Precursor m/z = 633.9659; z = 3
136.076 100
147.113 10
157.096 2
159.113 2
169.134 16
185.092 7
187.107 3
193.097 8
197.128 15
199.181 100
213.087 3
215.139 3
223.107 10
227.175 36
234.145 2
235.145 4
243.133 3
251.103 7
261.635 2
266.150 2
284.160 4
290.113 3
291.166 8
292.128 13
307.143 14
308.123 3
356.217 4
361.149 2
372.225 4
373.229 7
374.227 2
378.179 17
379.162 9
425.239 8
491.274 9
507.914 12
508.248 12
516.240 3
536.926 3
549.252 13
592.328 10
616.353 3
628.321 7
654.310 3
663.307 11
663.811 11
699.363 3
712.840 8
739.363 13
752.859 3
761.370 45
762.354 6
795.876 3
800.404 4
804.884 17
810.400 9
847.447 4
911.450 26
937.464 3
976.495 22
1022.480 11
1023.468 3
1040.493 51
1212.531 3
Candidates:
#1 AGYSPVLDC(cam)HTAHIAC(cam)K	99%
PTMs: carbamidomethylation on C9 and carbamidomethylation on C16
Intensity explained: 42%
Backbone bonds with an ion: 13 of 16
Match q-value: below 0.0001
Source protein: Elongation factor 1-alpha (TRIADDRAFT_31868, B3S9Z5)
Residues: 355-371
Observed mass: 1898.876 Da
Residues whose order the peaks leave open: A1-Y3, H13-I14
Fragment ions: 147.11 = y1, 307.14 = y2, 378.18 = y3, 628.32 = y5, 699.36 = y6, 800.40 = y7, 937.46 = y8, 549.25 = y9 2+, 1212.53 = y10, 663.31 = y11 2+, 712.84 = y12 2+, 761.37 = y13 2+, 804.88 = y14 2+, 536.93 = y14 3+, 292.13 = b3, 379.16 = b4, 290.11 = y2-NH3, 654.31 = y11-H2O 2+, 795.88 = y14-H2O 2+, 361.15 = b4-H2O, 752.86 = b14-H2O 2+, 266.15 = int. SPV-H2O, 284.16 = int. SPV, 308.12 = int. GYS, 425.24 = int. PVLD, 136.08 = immonium Y, 663.81 = y11 2+ M+1
Probably mixed in: LIETAM(ox)TSLGSK/2 at m/z 633.84, with 227.18 = b2, 234.15 = y2, 291.17 = y3, 356.22 = b3, 592.33 = y6, 739.36 = y7, 810.40 = y8, 911.45 = y9, 976.50 = b9, 1040.49 = y10

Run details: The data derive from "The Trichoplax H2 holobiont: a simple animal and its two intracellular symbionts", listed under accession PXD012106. The sample is from Trichoplax sp. H2. Conditions of this sample: material: whole animals. The enzyme used for digestion was trypsin. Instrument: Q Exactive, HCD.